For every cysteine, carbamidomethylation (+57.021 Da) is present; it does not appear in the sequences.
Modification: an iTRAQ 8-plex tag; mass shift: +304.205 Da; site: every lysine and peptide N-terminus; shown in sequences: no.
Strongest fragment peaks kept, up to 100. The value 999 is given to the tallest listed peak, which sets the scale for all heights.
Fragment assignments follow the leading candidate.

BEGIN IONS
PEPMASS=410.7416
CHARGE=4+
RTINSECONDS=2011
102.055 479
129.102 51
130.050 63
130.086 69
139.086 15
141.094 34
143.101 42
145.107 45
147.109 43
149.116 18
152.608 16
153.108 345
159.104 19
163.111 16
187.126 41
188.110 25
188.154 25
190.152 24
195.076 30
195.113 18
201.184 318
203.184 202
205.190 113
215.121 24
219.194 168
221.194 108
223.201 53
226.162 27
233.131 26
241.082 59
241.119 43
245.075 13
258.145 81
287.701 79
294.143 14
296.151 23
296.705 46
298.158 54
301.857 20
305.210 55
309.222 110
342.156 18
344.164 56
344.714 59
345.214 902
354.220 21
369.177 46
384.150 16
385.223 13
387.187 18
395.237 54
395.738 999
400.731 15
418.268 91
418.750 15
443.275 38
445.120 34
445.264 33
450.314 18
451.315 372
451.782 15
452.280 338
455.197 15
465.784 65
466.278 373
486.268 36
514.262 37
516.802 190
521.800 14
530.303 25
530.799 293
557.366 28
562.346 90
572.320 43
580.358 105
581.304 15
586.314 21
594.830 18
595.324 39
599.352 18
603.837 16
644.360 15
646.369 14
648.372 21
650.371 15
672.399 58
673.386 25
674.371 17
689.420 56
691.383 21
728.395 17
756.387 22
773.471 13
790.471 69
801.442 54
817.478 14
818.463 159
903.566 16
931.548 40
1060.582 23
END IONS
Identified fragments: 345.214 b(3)(2+) | 102.055 imm(E) | 466.278 b(5)(2+) | 451.315 y(1) | 530.799 b(6)(2+) | 818.463 b(4) | 580.358 y(2) | 562.346 y(2)-H2O | 287.701 b(2)(2+) | 790.471 a(4) | 672.399 b(3)-NH3 | 689.420 b(3) | 305.210 whole tag | 801.442 b(4)-NH3 | 931.548 b(5) | 595.324 b(7)(2+) | 514.262 int(RDEI) | 557.366 b(2)-NH3 | 226.162 y(1)(2+) | 1060.582 b(6) | 586.314 b(7)-H2O(2+) | 691.383 y(3)-H2O | 400.731 b(4)-H2O(2+) | 521.800 b(6)-H2O(2+)
Best match: LRDEIEEK
Conf.: firm, 99%
Modified residues: only the fixed ones; Explained intensity: 41%; Measured neutral mass: 1638.937 Da

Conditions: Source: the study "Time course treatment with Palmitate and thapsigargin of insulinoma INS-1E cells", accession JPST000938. The specimen is from Rattus rattus. Protein digestion was performed with trypsin. Recorded with HCD fragmentation (instrument: LTQ Orbitrap Velos).